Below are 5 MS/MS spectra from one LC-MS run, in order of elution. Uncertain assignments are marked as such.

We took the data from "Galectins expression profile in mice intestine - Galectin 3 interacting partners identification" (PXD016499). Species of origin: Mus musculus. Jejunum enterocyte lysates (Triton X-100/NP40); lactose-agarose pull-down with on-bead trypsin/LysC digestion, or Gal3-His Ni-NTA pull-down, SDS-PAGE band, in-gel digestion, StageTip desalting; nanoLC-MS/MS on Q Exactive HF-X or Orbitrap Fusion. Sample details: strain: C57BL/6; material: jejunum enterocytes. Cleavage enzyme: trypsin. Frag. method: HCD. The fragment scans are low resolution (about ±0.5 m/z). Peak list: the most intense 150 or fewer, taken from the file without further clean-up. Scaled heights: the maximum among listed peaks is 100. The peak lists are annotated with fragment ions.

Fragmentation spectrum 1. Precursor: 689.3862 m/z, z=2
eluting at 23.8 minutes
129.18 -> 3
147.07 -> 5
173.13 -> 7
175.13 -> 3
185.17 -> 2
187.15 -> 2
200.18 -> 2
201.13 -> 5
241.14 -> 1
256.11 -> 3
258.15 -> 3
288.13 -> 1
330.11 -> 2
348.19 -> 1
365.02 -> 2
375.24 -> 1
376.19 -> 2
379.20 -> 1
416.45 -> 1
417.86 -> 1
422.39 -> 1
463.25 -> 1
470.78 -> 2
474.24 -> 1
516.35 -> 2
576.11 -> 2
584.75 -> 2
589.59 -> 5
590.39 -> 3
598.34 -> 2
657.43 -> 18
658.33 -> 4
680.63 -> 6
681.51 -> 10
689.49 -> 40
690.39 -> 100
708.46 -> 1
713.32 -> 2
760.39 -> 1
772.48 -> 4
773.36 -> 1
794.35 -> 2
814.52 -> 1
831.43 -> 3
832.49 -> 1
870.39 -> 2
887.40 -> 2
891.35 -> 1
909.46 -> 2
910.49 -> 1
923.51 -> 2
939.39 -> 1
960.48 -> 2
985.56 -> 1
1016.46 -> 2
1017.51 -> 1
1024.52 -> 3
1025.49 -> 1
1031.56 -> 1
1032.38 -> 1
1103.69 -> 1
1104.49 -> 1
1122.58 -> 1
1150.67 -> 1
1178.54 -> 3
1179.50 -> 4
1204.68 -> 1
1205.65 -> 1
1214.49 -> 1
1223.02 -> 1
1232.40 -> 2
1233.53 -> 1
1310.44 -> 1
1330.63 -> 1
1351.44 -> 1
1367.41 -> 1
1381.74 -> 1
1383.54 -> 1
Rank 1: none found

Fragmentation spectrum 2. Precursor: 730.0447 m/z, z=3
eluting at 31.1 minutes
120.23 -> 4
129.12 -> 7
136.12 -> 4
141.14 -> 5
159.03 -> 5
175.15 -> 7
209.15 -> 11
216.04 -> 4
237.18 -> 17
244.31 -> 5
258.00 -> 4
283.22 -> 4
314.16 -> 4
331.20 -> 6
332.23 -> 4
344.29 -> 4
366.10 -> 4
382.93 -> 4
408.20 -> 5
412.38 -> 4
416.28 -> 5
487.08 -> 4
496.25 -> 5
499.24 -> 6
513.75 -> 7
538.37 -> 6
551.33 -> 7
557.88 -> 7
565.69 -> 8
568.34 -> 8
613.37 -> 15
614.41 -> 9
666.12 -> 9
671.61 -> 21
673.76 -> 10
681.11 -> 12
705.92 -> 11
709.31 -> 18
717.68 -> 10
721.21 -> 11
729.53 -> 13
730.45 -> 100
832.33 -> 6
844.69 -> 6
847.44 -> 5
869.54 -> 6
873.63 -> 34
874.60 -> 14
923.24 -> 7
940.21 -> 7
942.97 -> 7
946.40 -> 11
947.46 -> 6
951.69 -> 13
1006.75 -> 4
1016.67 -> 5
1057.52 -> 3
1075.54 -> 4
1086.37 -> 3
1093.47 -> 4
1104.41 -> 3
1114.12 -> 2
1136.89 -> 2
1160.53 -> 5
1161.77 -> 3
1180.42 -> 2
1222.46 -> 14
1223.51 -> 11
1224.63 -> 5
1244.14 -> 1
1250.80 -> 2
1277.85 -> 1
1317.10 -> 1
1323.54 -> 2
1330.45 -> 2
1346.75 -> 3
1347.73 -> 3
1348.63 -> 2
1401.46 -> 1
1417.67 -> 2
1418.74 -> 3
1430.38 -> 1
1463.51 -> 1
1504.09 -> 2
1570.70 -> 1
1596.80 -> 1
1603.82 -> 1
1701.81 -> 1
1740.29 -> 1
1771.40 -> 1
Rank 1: unknown

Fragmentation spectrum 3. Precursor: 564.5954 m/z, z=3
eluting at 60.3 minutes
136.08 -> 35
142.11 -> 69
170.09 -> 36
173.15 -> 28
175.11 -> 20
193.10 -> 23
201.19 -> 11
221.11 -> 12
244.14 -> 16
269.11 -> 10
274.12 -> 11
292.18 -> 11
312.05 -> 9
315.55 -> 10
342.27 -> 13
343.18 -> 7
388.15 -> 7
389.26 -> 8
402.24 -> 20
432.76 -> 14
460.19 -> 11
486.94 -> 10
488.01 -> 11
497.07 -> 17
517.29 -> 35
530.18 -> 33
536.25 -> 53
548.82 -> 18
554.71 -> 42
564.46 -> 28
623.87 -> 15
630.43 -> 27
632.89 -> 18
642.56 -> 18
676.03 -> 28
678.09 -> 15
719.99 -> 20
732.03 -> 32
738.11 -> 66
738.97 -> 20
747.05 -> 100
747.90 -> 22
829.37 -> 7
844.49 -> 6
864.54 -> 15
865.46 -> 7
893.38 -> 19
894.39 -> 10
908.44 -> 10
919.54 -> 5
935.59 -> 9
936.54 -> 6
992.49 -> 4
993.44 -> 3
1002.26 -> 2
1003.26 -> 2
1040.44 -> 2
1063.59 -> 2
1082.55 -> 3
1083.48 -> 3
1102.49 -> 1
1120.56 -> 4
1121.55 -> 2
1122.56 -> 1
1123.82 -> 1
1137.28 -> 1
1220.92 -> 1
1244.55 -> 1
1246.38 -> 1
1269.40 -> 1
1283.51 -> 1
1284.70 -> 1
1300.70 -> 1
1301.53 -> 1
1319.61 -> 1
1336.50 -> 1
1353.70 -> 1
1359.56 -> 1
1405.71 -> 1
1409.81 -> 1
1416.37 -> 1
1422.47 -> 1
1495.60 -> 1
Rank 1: unknown

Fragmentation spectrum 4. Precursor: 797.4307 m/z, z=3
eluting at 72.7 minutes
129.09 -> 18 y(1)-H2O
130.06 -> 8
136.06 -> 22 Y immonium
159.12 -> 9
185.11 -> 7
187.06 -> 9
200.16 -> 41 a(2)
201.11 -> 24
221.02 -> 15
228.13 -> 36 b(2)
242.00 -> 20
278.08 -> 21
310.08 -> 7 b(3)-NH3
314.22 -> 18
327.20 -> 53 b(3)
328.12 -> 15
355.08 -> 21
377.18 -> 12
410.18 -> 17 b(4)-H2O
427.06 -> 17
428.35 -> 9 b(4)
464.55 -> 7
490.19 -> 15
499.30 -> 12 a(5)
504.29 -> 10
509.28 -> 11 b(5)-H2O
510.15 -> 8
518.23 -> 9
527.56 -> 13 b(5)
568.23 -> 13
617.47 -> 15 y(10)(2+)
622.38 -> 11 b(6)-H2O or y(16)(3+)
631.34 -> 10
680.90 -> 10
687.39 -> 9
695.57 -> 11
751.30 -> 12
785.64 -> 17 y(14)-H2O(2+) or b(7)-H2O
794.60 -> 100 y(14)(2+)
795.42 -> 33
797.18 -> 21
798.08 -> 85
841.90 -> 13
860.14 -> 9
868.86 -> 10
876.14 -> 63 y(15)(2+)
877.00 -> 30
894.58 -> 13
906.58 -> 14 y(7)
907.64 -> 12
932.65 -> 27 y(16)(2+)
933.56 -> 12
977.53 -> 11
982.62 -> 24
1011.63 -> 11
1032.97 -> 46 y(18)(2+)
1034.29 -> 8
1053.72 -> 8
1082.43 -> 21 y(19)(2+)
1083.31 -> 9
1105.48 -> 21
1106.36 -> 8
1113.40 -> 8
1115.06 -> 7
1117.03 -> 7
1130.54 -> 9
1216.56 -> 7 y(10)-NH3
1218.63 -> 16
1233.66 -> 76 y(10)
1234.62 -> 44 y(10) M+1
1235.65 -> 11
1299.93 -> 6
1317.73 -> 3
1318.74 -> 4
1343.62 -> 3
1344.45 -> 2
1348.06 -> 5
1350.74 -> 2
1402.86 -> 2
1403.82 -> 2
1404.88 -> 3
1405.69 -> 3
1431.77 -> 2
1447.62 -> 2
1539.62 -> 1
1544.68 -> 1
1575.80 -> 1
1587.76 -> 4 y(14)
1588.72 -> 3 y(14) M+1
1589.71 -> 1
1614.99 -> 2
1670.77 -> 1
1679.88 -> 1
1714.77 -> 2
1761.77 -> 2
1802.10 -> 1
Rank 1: NLVTVLYPSGIPDDQLQAYRK (90%)

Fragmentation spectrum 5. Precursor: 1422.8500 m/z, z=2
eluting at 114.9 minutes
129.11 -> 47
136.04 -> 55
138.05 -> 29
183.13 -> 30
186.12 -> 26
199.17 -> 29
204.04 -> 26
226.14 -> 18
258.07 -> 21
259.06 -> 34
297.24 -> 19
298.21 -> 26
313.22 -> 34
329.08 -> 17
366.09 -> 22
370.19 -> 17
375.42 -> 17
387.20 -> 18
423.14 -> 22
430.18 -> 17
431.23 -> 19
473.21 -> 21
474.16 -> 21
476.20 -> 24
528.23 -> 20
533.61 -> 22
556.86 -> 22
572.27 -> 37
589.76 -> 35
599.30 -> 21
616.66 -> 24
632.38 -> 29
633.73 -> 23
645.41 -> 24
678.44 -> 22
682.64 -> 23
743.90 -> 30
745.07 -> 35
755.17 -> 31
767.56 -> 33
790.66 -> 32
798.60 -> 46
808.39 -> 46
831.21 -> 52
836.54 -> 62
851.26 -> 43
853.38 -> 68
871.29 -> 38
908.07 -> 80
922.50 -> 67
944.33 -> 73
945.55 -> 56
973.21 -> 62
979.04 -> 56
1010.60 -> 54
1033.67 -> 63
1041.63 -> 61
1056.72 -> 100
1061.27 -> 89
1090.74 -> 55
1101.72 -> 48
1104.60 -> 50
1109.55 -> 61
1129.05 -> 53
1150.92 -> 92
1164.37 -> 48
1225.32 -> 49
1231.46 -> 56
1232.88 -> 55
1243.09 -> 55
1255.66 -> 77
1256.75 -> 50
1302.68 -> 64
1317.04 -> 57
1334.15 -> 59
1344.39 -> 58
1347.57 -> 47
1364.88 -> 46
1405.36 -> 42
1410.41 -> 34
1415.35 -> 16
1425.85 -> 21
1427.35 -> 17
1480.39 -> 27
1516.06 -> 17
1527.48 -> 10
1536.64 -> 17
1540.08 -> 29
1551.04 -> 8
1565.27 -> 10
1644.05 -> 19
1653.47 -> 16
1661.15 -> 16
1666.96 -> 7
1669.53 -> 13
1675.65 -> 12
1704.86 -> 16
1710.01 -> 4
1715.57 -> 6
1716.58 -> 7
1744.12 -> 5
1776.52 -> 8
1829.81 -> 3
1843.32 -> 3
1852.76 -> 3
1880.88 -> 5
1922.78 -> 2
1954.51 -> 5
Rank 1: none found